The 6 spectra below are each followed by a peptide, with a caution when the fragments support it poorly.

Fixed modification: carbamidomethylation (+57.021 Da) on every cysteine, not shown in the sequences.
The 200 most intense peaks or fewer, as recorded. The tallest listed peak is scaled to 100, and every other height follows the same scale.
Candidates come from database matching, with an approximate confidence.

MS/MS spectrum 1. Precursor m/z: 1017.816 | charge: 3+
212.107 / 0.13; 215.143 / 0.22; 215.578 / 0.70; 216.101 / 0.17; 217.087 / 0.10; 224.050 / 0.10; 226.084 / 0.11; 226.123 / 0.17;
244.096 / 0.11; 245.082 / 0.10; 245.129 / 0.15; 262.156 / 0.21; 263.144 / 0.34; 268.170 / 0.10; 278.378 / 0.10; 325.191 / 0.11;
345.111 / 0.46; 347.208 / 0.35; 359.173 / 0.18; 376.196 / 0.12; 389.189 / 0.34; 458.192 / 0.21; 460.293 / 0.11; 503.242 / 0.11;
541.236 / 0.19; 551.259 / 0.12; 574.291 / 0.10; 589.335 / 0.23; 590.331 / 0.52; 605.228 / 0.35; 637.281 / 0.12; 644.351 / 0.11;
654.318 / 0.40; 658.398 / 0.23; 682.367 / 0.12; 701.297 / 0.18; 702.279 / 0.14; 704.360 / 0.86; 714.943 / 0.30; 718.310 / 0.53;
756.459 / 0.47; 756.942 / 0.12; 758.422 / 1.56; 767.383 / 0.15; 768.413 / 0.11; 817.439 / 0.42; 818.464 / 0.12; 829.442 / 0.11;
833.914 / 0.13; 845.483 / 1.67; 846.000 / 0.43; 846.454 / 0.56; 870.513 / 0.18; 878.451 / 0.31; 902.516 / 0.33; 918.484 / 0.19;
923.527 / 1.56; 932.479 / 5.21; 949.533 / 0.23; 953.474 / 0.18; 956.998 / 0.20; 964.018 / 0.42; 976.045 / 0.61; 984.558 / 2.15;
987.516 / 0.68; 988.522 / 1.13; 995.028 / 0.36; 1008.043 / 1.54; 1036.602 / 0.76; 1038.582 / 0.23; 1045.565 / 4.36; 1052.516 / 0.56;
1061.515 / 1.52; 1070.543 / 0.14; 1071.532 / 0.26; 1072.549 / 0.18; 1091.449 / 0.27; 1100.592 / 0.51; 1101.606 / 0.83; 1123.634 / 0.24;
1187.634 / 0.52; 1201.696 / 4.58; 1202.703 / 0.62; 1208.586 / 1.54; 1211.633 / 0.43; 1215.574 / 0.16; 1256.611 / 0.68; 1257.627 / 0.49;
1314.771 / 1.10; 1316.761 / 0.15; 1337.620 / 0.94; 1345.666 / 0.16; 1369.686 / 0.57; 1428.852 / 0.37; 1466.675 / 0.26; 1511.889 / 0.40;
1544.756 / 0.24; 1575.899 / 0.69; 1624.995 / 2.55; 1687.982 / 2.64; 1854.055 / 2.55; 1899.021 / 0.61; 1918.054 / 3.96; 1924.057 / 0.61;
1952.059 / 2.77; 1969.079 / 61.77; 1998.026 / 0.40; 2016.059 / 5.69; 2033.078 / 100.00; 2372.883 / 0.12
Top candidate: ENAFSLGHTLWINTEEFEDLDEITAR picked at isotope +1 (50%)
Identified fragments: 347.208 (y3+) | 460.293 (y4+) | 589.335 (y5+) | 704.360 (y6+) | 817.439 (y7+) | 932.479 (y8+) | 1061.515 (y9+) | 1208.586 (y10+) | 1337.620 (y11+) | 1466.675 (y12+) | 244.096 (b2+) | 1070.543 (b10+) | 1256.611 (b11+) | 1369.686 (b12+) | 226.084 (b2-H2O+) | 1052.516 (b10-H2O+) | 216.101 (a2+)

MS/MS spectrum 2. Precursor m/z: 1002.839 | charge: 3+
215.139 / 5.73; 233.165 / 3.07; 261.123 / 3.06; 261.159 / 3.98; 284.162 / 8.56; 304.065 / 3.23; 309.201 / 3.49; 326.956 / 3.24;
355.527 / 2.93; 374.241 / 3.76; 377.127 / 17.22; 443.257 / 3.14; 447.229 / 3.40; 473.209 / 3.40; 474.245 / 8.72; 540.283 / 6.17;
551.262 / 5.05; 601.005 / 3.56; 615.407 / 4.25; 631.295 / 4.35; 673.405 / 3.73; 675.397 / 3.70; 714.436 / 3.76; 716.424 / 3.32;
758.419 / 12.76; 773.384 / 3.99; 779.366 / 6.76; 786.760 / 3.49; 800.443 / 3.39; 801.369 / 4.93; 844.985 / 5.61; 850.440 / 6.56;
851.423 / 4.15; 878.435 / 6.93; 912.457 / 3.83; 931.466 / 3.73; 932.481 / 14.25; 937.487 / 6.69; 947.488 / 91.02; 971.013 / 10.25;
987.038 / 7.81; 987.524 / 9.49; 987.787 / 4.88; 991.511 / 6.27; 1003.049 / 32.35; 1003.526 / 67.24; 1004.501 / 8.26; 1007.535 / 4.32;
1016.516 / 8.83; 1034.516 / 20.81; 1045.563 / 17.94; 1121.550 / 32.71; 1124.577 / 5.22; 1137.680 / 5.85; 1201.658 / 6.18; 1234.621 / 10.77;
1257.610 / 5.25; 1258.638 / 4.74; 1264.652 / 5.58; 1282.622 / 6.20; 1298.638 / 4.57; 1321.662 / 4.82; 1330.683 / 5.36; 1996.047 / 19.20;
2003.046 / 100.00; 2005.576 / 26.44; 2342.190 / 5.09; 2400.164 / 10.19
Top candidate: TLSYPQTNVFIICFSISSPPSYENIK picked at isotope +1 (90%)
Modified residues: only the fixed ones
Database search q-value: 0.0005
Source protein: Rho-related GTP-binding protein RhoG (rhogb, Q803F2)
Identified fragments: 374.241 (y3+) | 850.440 (y7+) | 947.488 (y8+) | 474.245 (y8++) | 1034.516 (y9+) | 1121.550 (y10+) | 1234.621 (y11+) | 1321.662 (y12+) | 215.139 (b2+) | 1004.501 (b9+) | 1264.652 (b11+) | 1016.516 (y9-H2O+) | 284.162 (b3-H2O+) | 447.229 (b4-H2O+) | 773.384 (b7-H2O+)

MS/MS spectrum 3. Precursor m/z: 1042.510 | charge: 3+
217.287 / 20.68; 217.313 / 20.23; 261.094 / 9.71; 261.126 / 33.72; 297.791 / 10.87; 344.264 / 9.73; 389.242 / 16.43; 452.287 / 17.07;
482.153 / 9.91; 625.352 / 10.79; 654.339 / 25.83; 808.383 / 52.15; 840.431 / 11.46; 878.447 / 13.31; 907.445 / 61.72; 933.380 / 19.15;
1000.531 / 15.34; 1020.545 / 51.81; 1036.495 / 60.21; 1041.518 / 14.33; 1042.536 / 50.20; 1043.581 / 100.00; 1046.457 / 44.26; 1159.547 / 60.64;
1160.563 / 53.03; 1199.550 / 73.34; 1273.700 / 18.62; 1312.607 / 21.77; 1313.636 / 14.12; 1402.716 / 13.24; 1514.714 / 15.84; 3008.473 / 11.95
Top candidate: FGDPECQVLLPLLQSDLYEVCMQTLR picked at isotope +1 (90%)
Modified residues: only the fixed ones
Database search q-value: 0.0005
Source protein: Trifunctional purine biosynthetic protein adenosine-3 isoform X1 (gart, A0AC58JEW7)
Identified fragments: 808.383 (y6+) | 907.445 (y7+) | 1036.495 (y8+) | 1199.550 (y9+) | 1514.714 (y12+) | 933.380 (b8+) | 1046.457 (b9+) | 1159.547 (b10+) | 452.287 (internal-PLLQ)

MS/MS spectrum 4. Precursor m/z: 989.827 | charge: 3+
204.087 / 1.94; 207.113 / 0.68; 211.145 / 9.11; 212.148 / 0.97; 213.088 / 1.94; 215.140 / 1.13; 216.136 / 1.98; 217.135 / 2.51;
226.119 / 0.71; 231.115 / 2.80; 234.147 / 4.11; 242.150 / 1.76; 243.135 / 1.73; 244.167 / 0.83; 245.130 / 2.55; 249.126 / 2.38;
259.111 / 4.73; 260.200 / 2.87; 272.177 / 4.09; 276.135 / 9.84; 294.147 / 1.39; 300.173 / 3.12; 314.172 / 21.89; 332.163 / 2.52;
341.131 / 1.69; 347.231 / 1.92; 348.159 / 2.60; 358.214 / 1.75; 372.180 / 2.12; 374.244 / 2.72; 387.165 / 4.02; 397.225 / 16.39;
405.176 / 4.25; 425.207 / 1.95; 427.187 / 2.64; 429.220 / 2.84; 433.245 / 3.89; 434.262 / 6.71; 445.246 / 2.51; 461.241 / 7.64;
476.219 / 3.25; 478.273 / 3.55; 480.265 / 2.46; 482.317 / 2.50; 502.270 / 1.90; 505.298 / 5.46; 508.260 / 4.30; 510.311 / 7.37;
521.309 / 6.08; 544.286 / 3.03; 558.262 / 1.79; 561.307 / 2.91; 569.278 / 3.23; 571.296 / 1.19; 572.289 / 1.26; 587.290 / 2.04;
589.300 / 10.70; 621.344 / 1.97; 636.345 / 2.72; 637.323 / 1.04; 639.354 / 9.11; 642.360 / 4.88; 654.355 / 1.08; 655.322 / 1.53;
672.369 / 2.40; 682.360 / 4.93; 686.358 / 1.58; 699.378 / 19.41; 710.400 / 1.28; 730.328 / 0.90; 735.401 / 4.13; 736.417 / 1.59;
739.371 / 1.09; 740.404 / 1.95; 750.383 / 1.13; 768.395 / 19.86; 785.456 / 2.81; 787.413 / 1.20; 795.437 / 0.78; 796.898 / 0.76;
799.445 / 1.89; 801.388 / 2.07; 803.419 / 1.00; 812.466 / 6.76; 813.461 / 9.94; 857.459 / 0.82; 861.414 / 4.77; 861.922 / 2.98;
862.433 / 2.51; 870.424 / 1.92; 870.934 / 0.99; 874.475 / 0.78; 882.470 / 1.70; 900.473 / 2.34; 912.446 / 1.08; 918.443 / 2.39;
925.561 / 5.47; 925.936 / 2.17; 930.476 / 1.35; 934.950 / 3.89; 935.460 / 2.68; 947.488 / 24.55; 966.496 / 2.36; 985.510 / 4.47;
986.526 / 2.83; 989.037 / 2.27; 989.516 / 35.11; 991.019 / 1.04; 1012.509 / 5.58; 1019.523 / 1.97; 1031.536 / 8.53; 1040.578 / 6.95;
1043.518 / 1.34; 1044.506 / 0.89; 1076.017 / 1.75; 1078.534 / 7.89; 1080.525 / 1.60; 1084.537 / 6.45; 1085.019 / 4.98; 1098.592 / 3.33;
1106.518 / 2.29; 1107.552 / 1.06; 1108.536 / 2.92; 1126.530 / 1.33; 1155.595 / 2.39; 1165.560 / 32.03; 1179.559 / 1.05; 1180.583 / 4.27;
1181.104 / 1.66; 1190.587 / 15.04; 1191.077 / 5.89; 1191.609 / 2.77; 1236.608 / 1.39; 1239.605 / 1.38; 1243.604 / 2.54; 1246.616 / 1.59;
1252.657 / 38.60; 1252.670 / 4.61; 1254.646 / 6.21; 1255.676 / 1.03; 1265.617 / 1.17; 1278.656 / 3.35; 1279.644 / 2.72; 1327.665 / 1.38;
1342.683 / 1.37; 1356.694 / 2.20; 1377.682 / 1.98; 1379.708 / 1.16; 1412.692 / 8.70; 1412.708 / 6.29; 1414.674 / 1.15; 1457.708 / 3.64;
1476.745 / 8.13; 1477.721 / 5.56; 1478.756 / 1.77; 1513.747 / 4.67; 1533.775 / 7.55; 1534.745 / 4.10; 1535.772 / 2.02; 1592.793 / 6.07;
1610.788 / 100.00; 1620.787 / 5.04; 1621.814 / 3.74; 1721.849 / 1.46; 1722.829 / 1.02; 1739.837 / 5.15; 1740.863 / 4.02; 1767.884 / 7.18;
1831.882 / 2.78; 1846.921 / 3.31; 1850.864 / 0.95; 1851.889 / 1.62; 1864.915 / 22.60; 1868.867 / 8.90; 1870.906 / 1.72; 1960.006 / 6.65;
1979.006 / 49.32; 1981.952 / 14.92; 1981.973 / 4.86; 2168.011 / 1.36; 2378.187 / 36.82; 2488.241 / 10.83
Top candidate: LAEFQPLWIEEPTCPDDILGHASISK picked at isotope +1 (99%)
Modified residues: only the fixed ones
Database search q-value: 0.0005
Source protein: Mitochondrial enolase superfamily member 1 (enosf1, F1Q510)
Identified fragments: 234.147 (y2+) | 347.231 (y3+) | 434.262 (y4+) | 505.298 (y5+) | 642.360 (y6+) | 699.378 (y7+) | 812.466 (y8+) | 925.561 (y9+) | 1040.578 (y10+) | 1155.595 (y11+) | 1252.657 (y12+) | 1412.692 (y13+) | 1513.747 (y14+) | 1610.788 (y15+) | 1739.837 (y16+) | 870.424 (y16++) | 1868.867 (y17+) | 934.950 (y17++) | 1981.952 (y18+) | 2168.011 (y19+) | 1084.537 (y19++) | 2378.187 (y21+) | 314.172 (b3+) | 461.241 (b4+) | 589.300 (b5+) | 686.358 (b6+) | 799.445 (b7+) | 985.510 (b8+) | 1098.592 (b9+) | 1356.694 (b11+) | 216.136 (y2-H2O+) | 682.360 (y7-NH3+) | 795.437 (y8-NH3+) | 1592.793 (y15-H2O+) | 796.898 (y15-H2O++) | 1721.849 (y16-H2O+) | 1722.829 (y16-NH3+) | 861.414 (y16-H2O++) | 1850.864 (y17-H2O+) | 925.936 (y17-H2O++) | 1076.017 (y19-NH3++) | 1180.583 (y21-H2O++) | 2488.241 (y22-H2O+) | 571.296 (b5-H2O+) | 433.245 (a4+) | 561.307 (a5+) | 211.145 (internal-PL) | 213.088 (internal-PD) | 215.140 (internal-IE-CO) | 226.119 (internal-QP) | 243.135 (internal-IE) | 272.177 (internal-LW-CO) | 276.135 (internal-FQ) | 300.173 (internal-LW) | 348.159 (internal-AEF) | 372.180 (internal-IEE) | 387.165 (internal-EFQ-H2O) | 397.225 (internal-PLW) | 405.176 (internal-EFQ) | 476.219 (internal-AEFQ) | 510.311 (internal-PLWI) | 639.354 (internal-PLWIE) | 768.395 (internal-PLWIEE) | 212.148 (internal-PL iso1) | 861.922 (y16-H2O++ iso1)

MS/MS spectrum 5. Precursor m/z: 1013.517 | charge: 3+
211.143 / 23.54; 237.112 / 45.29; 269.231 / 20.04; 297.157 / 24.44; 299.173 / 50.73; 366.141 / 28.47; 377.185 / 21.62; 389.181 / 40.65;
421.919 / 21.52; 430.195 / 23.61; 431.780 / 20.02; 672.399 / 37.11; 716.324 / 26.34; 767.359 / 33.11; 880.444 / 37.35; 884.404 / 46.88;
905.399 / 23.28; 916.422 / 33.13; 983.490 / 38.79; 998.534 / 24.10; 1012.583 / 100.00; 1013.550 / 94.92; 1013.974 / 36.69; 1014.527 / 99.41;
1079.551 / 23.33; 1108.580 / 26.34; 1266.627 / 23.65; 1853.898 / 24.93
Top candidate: NALPYPLGPNTILLITM(+15.99)DTVSETAFDSK picked at isotope +1 (15%); alternatively NALPYPLGPN(+0.98)TILLITM(+15.99)DTVSETAFDSK (15%)
Identified fragments under the best match: 884.404 (y8+) | 299.173 (b3+)

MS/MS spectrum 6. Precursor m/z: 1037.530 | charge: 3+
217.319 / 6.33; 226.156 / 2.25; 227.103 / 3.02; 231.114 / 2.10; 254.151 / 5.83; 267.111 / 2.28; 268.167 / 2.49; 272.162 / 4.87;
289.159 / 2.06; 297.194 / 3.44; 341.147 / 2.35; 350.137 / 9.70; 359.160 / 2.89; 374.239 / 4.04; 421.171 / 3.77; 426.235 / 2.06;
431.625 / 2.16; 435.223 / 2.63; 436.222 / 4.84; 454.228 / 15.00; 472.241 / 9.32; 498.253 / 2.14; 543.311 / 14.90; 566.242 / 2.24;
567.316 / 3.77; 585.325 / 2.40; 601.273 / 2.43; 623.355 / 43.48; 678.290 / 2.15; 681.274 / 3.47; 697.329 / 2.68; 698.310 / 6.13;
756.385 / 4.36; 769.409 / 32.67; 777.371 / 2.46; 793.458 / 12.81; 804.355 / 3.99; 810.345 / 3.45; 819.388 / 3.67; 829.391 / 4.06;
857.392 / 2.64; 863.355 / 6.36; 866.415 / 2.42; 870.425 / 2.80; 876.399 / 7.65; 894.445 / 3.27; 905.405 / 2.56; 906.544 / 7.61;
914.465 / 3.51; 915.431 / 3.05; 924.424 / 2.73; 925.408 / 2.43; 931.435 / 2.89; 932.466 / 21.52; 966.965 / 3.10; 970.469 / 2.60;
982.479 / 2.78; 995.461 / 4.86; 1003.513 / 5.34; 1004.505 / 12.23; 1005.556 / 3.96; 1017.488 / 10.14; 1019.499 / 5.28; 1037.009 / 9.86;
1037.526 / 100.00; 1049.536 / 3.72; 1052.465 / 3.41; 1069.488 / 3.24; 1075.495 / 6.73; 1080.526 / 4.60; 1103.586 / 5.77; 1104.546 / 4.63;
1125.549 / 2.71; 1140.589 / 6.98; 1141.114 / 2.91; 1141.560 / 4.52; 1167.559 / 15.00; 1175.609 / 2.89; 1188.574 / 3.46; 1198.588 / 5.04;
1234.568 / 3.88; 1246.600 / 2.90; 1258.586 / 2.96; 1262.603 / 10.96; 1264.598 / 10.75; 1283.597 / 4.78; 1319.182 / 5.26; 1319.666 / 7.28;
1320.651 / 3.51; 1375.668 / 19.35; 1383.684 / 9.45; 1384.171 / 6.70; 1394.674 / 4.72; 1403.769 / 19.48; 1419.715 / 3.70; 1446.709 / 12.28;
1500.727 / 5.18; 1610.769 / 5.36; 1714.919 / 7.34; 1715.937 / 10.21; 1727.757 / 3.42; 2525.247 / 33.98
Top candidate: LGTAEIEDALDEHPDVPETAVIGIPHEIK picked at isotope +2 (90%)
Modified residues: none
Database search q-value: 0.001
Source protein: Acetyl-coenzyme A synthetase (acss1, F1QYS7)
Identified fragments: 623.355 (y5+) | 793.458 (y7+) | 906.544 (y8+) | 1403.769 (y13+) | 1714.919 (y16+) | 1140.589 (y21++) | 1319.182 (y24++) | 1383.684 (y25++) | 272.162 (b3+) | 472.241 (b5+) | 585.325 (b6+) | 829.391 (b8+) | 254.151 (b3-H2O+) | 454.228 (b5-H2O+) | 567.316 (b6-H2O+) | 268.167 (internal-GIP) | 498.253 (internal-PETAV) | 1715.937 (y16+ iso1)

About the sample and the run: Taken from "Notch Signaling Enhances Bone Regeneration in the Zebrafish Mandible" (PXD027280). The sample under study is from Danio rerio. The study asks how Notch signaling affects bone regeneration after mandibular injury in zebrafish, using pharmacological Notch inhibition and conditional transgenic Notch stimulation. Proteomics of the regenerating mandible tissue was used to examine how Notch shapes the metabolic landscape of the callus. Proteins were digested with trypsin. Instrument used: Q Exactive HF. The peak lists were processed by MaxQuant, which moves fragments of known charge to their 1+ m/z.